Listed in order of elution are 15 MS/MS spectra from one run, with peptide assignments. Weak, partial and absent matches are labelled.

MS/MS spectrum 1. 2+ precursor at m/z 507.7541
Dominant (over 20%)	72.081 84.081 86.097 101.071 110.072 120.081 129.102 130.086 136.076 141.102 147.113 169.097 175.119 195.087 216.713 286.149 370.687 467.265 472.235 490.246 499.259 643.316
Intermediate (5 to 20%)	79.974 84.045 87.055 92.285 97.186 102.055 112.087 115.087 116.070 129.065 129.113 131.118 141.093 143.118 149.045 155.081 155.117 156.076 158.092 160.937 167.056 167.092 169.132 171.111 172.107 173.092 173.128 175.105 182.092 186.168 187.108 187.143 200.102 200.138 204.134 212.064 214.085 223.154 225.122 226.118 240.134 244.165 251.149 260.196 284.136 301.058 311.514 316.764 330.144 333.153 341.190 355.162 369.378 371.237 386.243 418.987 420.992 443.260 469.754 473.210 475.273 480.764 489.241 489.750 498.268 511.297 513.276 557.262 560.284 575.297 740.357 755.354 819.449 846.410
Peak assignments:
147.113 → y1 +K
204.134 → y2 +G
341.190 → y3 +H
513.276 → y5 +AT
846.410 → y8 +ADF
169.097 → b2 +(+26)-AA
240.134 → b3 +A
355.162 → b4 +D
129.102 → y1-H2O
130.086 → y1-NH3
187.108 → y2-NH3
643.316 → y6-NH3
141.102 → a2
84.081 → immonium K-NH3
110.072 → immonium H
120.081 → immonium F
Rank 1: (+26)-AAADFATHGK
Assignment confidence: favoured, 65%
Competing matches: none

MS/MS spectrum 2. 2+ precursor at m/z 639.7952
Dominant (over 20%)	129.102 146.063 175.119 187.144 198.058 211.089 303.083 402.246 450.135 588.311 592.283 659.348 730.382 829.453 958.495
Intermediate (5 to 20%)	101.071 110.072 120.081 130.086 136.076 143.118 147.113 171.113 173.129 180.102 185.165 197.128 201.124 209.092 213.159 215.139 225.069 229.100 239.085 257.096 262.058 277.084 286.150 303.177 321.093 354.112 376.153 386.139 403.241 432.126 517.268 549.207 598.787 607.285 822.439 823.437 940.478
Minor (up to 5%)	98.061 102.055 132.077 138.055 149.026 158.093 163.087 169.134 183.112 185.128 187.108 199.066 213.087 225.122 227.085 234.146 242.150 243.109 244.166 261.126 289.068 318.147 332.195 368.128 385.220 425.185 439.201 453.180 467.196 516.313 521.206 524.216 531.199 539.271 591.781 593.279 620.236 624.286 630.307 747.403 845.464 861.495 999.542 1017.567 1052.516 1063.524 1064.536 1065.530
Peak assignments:
175.119 → y1 +R
303.177 → y2 +Q
402.246 → y3 +V
517.268 → y4 +D
588.311 → y5 +A
659.348 → y6 +A
730.382 → y7 +A
829.453 → y8 +V
958.495 → y9 +E
321.093 → b2 +(ac)-MM(ox)
450.135 → b3 +E
549.207 → b4 +V
620.236 → b5 +A
158.093 → y1-NH3
286.150 → y2-NH3
385.220 → y3-NH3
940.478 → y9-H2O
257.096 → b2-CH4SO
303.083 → b2-H2O
386.139 → b3-CH4SO
432.126 → b3-H2O
531.199 → b4-H2O
146.063 → a1
521.206 → a4
143.118 → int. VA-CO
171.113 → int. VA
242.150 → int. VAA
277.084 → int. M(ox)E
376.153 → int. M(ox)EV
101.071 → immonium Q
102.055 → immonium E
Rank 1: (ac)-MM(ox)EVAAADVQR
Assignment confidence: favoured, 65%
Competing matches: (ac)-M(ox)MEVAAADVQR, outside chance, 10%

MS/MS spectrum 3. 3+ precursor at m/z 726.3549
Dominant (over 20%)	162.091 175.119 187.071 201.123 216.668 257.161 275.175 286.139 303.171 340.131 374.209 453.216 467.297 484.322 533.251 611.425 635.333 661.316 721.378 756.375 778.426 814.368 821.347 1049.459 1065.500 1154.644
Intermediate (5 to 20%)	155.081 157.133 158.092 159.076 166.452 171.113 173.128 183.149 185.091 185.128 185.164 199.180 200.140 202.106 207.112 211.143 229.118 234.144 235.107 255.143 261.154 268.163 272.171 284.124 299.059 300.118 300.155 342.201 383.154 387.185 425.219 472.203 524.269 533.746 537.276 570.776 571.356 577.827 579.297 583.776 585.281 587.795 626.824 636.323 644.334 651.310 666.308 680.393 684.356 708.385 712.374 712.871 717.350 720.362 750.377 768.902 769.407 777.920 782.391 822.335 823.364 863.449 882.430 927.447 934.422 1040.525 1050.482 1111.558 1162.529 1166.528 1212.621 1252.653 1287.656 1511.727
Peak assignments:
651.310 → y5
814.368 → y6 +Y
927.447 → y7 +L
1040.525 → y8 +L
1111.558 → y9 +A
1212.621 → y10 +T
1511.727 → y13 +PSD
756.375 → y13(2+)
303.171 → b2 +(+26)-LY
374.209 → b3 +A
537.276 → b4 +Y
666.308 → b5 +E
750.377 → y6-CH4SO
275.175 → a2
720.362 → p-H2O(3+)
Rank 1: (+26)-LYAYEPSDTALLYDNM(ox)KK
Assignment confidence: favoured, 70%
Competing matches: none

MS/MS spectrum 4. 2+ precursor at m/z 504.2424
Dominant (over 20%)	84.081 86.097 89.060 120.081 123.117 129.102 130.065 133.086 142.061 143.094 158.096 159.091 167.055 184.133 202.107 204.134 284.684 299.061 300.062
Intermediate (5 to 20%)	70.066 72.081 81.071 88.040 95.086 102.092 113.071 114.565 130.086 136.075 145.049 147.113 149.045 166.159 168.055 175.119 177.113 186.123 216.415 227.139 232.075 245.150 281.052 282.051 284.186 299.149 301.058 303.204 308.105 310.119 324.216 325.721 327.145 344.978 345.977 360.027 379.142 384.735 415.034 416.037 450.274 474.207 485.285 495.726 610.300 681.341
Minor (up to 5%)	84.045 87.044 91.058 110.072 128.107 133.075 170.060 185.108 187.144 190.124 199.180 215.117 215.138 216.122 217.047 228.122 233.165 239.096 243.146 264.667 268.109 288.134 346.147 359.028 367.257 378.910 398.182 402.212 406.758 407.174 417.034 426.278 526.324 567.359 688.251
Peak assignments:
147.113 → y1 +K
204.134 → y2 +G
303.204 → y3 +V
450.274 → y4 +F
610.300 → y5 +C(cam)
681.341 → y6 +A
327.145 → b2 +(+26)-NW
398.182 → b3 +A
129.102 → y1-H2O
130.086 → y1-NH3
186.123 → y2-H2O
310.119 → b2-NH3
688.251 → b5-NH3
113.071 → a1
299.149 → a2
495.726 → p-NH3(2+)
72.081 → immonium V
84.081 → immonium K-NH3
120.081 → immonium F
159.091 → immonium W
Rank 1: (+26)-NWAC(cam)FVGK
Assignment confidence: favoured, 70%
Competing matches: none

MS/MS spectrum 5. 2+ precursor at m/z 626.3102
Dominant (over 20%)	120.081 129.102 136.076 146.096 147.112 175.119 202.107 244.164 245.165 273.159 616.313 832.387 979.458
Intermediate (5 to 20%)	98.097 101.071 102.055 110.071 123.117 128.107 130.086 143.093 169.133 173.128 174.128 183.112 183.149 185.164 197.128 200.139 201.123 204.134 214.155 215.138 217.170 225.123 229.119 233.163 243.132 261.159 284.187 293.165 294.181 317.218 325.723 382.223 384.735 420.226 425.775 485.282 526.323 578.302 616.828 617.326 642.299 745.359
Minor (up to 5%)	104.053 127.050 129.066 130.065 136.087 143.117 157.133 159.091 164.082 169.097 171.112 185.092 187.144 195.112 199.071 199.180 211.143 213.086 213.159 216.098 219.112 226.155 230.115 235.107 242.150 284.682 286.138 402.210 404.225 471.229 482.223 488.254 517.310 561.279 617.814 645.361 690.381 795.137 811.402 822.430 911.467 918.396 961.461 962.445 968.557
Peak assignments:
175.119 → y1 +R
488.254 → y4 +QAN
616.313 → y6 +GA
745.359 → y7 +E
832.387 → y8 +S
979.458 → y9 +F
273.159 → b2 +(+26)-VF
420.226 → b3 +F
471.229 → y4-NH3
98.097 → a1
245.165 → a2
101.071 → immonium Q
102.055 → immonium E
120.081 → immonium F
Rank 1: (+26)-VFFSEGAQANR
Assignment confidence: favoured, 70%
Competing matches: none

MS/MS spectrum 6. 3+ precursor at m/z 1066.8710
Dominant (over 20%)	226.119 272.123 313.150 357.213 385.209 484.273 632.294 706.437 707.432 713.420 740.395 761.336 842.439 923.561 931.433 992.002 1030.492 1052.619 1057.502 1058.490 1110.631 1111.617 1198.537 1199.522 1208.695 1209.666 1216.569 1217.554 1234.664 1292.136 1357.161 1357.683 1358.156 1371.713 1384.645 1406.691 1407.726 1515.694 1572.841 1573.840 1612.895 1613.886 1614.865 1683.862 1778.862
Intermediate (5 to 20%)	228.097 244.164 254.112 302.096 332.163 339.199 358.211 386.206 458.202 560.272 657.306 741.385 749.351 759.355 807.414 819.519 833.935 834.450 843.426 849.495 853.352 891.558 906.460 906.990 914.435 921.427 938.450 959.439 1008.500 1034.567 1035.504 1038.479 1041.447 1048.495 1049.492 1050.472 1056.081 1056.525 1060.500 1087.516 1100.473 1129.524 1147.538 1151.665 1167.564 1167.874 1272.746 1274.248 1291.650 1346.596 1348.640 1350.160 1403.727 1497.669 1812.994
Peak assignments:
713.420 → y6
357.213 → y6(2+)
923.561 → y8 +PL
1052.619 → y9 +E
1151.665 → y10 +V
1208.695 → y11 +G
1683.862 → y15
842.439 → y15(2+)
992.002 → y18(2+) +PAM
1056.525 → y19(2+) +E
759.355 → b7
1087.516 → b11
1216.569 → b12 +E
657.306 → b13(2+) +P
1384.645 → b14 +A
1515.694 → b15 +M
914.435 → b18(2+) +PNT
1292.136 → b25(2+)
833.935 → y15-NH3(2+)
226.119 → b2-H2O
1198.537 → b12-H2O
1199.522 → b12-NH3
1497.669 → b15-H2O
749.351 → b15-H2O(2+)
1129.524 → b22-H2O(2+)
302.096 → int. DEG
313.150 → int. PNT
339.199 → int. LPQ
Rank 1: KDEGLTN(deam)GGTLEPAMPNTYGVEPLPQEVLK
Assignment confidence: favoured, 80%
Competing matches: none

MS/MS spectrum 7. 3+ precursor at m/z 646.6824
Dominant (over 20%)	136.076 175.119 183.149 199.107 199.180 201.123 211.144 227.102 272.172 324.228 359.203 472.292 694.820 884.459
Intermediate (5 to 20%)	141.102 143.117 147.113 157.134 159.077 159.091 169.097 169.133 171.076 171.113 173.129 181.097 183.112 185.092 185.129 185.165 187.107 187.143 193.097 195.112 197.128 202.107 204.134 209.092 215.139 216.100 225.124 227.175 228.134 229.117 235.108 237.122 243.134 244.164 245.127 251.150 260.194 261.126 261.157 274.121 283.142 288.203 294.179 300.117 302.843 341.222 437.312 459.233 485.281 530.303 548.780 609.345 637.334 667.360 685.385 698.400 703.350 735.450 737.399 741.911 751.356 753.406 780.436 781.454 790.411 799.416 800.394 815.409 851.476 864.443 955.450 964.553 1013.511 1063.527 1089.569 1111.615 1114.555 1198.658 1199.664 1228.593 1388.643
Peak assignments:
175.119 → y1 +R
272.172 → y2 +P
359.203 → y3 +S
472.292 → y4 +L
609.345 → y5 +H
737.399 → y6 +Q
884.459 → y7 +F
1013.511 → y8 +E
1114.555 → y9 +T
1228.593 → y10 +N
1388.643 → y11 +C(cam)
694.820 → y11(2+)
751.356 → y12(2+) +I
864.443 → y14(2+) +LI
211.144 → b2 +(+26)-LA
324.228 → b3 +L
437.312 → b4 +I
790.411 → b13(2+)
228.134 → y4-NH3(2+)
548.780 → y9-H2O(2+)
183.149 → a2
Rank 1: (+26)-LALIIC(cam)NTEFQHLSPR
Assignment confidence: probable, 85%
Competing matches: none

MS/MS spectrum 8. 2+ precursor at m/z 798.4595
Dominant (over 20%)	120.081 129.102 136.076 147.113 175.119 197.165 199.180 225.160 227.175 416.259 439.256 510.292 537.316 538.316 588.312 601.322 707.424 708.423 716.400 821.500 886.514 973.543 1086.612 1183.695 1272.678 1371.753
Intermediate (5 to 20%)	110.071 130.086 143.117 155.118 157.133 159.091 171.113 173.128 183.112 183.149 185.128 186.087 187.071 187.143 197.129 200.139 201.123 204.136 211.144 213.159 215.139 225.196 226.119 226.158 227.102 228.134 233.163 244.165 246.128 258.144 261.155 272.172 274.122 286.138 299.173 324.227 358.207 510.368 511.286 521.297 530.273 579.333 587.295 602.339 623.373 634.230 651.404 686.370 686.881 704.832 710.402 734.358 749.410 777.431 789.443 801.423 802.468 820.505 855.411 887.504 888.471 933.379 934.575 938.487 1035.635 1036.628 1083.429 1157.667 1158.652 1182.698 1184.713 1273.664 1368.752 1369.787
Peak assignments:
175.119 → y1 +R
416.259 → y4 +LAG
588.312 → y6 +GD
716.400 → y7 +K
886.514 → y9 +GL
973.543 → y10 +S
1086.612 → y11 +L
1157.667 → y12 +A
579.333 → y12(2+)
1272.678 → y13 +D
1371.753 → y14 +V
686.370 → y14(2+)
225.160 → b2 +(+26)-VV
324.227 → b3 +V
439.256 → b4 +D
510.292 → b5 +A
623.373 → b6 +L
710.402 → b7 +S
749.410 → b8-H2O
197.165 → a2
789.443 → p-H2O(2+)
258.144 → int. LSG
286.138 → int. VDA
Rank 1: (+26)-VVVDALSGLKGDLAGR
Assignment confidence: probable, 85%
Competing matches: none

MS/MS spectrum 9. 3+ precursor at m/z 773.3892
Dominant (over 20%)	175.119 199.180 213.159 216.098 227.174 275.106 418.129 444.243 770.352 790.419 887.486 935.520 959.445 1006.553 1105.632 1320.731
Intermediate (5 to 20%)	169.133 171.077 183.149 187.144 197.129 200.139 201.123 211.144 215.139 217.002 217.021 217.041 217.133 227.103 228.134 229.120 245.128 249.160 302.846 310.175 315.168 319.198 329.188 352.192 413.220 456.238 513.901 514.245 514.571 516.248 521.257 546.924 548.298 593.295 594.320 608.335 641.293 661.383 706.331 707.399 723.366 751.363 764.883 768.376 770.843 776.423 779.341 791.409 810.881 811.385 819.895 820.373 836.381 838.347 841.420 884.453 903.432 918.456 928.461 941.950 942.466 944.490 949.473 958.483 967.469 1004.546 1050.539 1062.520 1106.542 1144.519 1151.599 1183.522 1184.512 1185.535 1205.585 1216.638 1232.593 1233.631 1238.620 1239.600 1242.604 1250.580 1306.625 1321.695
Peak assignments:
548.298 → y5
661.383 → y6 +L
790.419 → y7 +E
887.486 → y8 +P
444.243 → y8(2+)
1050.539 → y9 +Y
1151.599 → y10 +T
1238.620 → y11 +S
418.129 → b3 +(ac)-EMD
967.469 → b8
764.883 → b13(2+)
1062.520 → b9-H2O
820.373 → b14-H2O(2+)
275.106 → a2
Rank 1: (ac)-EMDIVVHTLSTYPELNSSIK
Assignment confidence: uncertain, 40%
Competing matches: none

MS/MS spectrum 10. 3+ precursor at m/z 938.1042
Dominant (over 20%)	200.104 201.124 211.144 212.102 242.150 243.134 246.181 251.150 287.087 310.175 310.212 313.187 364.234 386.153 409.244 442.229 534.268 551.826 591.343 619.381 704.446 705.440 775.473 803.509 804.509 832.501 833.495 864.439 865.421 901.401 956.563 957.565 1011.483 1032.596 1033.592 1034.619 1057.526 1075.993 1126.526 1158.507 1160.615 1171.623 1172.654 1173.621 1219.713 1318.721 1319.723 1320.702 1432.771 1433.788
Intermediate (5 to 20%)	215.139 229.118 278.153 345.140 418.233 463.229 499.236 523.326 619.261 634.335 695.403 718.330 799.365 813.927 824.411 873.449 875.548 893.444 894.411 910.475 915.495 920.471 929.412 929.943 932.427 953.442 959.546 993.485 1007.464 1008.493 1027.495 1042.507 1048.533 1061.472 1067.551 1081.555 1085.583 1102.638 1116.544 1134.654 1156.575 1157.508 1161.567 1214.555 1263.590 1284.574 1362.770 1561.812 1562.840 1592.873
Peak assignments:
246.181 → y2 +VK
418.233 → y4 +GD
864.439 → y8
1011.483 → y9 +F
1126.526 → y10 +D
1263.590 → y11 +H
1007.464 → y18(2+)
1075.993 → y19(2+) +H
287.087 → b2 +(ac)-ED
386.153 → b3 +V
499.236 → b4 +L
799.365 → b6 +YH
901.401 → b15(2+)
993.485 → y9-H2O
932.427 → p-NH3(3+)
Rank 1: (ac)-EDVLYHFNLSTSTHDFPAMFGDVK
Assignment confidence: uncertain, 40%
Competing matches: none

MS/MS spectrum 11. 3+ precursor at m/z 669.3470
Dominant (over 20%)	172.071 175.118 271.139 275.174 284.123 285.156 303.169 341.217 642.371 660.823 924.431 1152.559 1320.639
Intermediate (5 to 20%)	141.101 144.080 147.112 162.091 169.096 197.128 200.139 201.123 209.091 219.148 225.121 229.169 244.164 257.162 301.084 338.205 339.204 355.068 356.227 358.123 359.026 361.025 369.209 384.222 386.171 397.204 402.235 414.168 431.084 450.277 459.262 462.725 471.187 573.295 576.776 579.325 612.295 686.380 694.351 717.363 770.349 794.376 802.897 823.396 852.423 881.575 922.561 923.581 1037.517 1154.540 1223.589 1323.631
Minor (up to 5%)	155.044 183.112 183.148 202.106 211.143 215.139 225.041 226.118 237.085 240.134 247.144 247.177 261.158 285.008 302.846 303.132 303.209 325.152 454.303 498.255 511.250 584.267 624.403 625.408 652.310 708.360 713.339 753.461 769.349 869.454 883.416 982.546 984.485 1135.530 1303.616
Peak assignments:
175.118 → y1 +R
303.209 → y2 +K
450.277 → y3 +F
579.325 → y4 +E
694.351 → y5 +D
823.396 → y6 +E
924.431 → y7 +T
462.725 → y7(2+)
1037.517 → y8 +I
1152.559 → y9 +D
576.776 → y9(2+)
1223.589 → y10 +A
612.295 → y10(2+)
1320.639 → y11 +P
660.823 → y11(2+)
717.363 → y12(2+) +L
802.897 → y14(2+) +GN
852.423 → y15(2+) +V
303.169 → b2 +(ac)-LF
402.235 → b3 +V
459.262 → b4 +G
573.295 → b5 +N
686.380 → b6 +L
1135.530 → y9-NH3
1303.616 → y11-NH3
652.310 → y11-NH3(2+)
708.360 → y12-H2O(2+)
794.376 → y14-NH3(2+)
285.156 → b2-H2O
384.222 → b3-H2O
275.174 → a2
141.101 → int. PA-CO
169.096 → int. PA
172.071 → int. GN
183.148 → int. LP-CO
197.128 → int. IT-H2O
211.143 → int. LP
215.139 → int. IT
219.148 → int. FV-CO
247.144 → int. FV
271.139 → int. VGN
284.123 → int. PAD
397.204 → int. LPAD
498.255 → int. PADIT
Rank 1: (ac)-LFVGNLPADITEDEFKR
Assignment confidence: probable, 85%
Competing matches: none

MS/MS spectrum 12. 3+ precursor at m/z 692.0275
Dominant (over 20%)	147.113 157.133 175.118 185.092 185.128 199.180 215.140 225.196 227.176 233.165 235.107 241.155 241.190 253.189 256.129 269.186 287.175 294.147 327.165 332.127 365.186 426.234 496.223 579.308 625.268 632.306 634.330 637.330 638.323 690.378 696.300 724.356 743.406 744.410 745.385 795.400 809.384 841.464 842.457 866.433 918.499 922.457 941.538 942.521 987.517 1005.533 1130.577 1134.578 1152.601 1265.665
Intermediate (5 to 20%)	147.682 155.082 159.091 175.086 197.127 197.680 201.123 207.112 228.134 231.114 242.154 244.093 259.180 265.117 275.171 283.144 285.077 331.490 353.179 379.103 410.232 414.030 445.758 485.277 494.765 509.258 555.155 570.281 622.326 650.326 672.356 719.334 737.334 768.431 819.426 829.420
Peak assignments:
147.113 → y1 +K
294.147 → y2 +M(ox)
365.186 → y3 +A
496.223 → y4 +M
625.268 → y5 +E
696.300 → y6 +A
809.384 → y7 +L
922.457 → y8 +L
269.186 → b2 +(ac)-LL
819.426 → b7
918.499 → b8 +V
1005.533 → b9 +S
1152.601 → b10 +F
1265.665 → b11 +L
632.306 → y6-CH4SO
570.281 → y10-NH3(2+)
744.410 → b6-H2O
745.385 → b6-NH3
987.517 → b9-H2O
494.765 → b9-NH3(2+)
1134.578 → b10-H2O
241.190 → a2
332.127 → int. AEM
Rank 1: (ac)-LLVEHQGVSFLLAEMAM(ox)K
Assignment confidence: uncertain, 60%
Competing matches: none

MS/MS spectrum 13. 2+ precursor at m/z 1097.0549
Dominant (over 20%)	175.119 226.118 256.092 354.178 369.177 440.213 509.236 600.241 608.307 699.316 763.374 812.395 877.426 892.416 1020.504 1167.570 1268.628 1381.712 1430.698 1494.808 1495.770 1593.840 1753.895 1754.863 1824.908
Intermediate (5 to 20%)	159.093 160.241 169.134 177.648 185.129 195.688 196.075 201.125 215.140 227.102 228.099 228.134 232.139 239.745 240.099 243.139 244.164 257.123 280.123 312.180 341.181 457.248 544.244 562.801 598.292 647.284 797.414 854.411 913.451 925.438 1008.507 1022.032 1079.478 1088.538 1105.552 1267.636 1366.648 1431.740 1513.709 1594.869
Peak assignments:
175.119 → y1 +R
232.139 → y2 +G
763.374 → y7
892.416 → y8 +E
1020.504 → y9 +K
1167.570 → y10 +F
1268.628 → y11 +T
1381.712 → y12 +L
1494.808 → y13 +I
1593.840 → y14 +V
1753.895 → y15 +C(cam)
1824.908 → y16 +A
256.092 → b2 +(+26)-DN
369.177 → b3 +I
440.213 → b4 +A
600.241 → b5 +C(cam)
699.316 → b6 +V
812.395 → b7 +I
1008.507 → b9-H2O
228.099 → a2
341.181 → a3
1088.538 → p-NH3(2+)
185.129 → int. IA
215.140 → int. LT
227.102 → int. EP
228.134 → int. NI
Rank 1: (+26)-DNIAC(cam)VILTFKEPFGTEGR
Assignment confidence: probable, 90%
Competing matches: none

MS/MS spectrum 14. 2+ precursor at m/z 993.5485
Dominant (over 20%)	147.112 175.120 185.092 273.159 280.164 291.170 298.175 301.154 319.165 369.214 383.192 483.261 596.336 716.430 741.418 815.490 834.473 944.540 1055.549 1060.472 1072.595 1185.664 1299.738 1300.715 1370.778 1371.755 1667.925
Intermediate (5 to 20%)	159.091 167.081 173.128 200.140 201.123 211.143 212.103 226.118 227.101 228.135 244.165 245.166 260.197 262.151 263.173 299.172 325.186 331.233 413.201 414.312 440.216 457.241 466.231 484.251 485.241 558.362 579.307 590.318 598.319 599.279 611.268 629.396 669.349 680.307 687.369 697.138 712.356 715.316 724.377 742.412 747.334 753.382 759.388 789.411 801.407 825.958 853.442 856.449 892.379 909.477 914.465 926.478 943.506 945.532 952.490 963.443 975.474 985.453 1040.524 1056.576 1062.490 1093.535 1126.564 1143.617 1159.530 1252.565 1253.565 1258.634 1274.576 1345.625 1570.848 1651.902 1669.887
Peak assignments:
147.112 → y1 +K
260.197 → y2 +I
331.233 → y3 +A
558.362 → y5 +NI
629.396 → y6 +A
716.430 → y7 +S
815.490 → y8 +V
944.540 → y9 +E
1072.595 → y10 +Q
1185.664 → y11 +I
1299.738 → y12 +N
1370.778 → y13 +A
1667.925 → y16 +PSL
834.473 → y16(2+)
319.165 → b2 +(ac)-LY
687.369 → b6
801.407 → b7 +N
825.958 → y16-NH3(2+)
301.154 → b2-H2O
485.241 → b4-H2O
598.319 → b5-H2O
669.349 → b6-H2O
291.170 → a2
280.164 → int. PSL-H2O
298.175 → int. PSL
299.172 → int. LAN
369.214 → int. PSLA
596.336 → int. PSLANI
Rank 1: (ac)-LYPSLANIQEVSANIAIK
Assignment confidence: favoured, 75%
Competing matches: none

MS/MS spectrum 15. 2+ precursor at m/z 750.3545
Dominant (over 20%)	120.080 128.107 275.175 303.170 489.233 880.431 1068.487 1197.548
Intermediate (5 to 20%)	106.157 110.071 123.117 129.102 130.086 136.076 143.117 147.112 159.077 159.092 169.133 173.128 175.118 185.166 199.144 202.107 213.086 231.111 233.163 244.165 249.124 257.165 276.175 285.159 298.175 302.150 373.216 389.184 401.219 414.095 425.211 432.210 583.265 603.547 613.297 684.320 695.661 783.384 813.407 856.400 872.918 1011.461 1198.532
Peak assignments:
175.118 → y1 +R
583.265 → y4 +FTC(cam)
684.320 → y5 +T
783.384 → y6 +V
880.431 → y7 +P
1011.461 → y8 +M
1068.487 → y9 +G
1197.548 → y10 +E
303.170 → b2 +(ac)-IF
432.210 → b3 +E
489.233 → b4 +G
285.159 → b2-H2O
128.107 → a1
275.175 → a2
231.111 → int. TF-H2O
249.124 → int. TF
298.175 → int. PVT
120.080 → immonium F
Rank 1: (ac)-IFEGMPVTFTC(cam)R
Assignment confidence: probable, 90%
Competing matches: none

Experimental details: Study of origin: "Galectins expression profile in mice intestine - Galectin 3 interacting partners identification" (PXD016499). Taxonomy: Mus musculus. Conditions of this sample: strain: C57BL/6; material: jejunum enterocytes. Peptides were produced with trypsin as the protease. Dissociation method: HCD.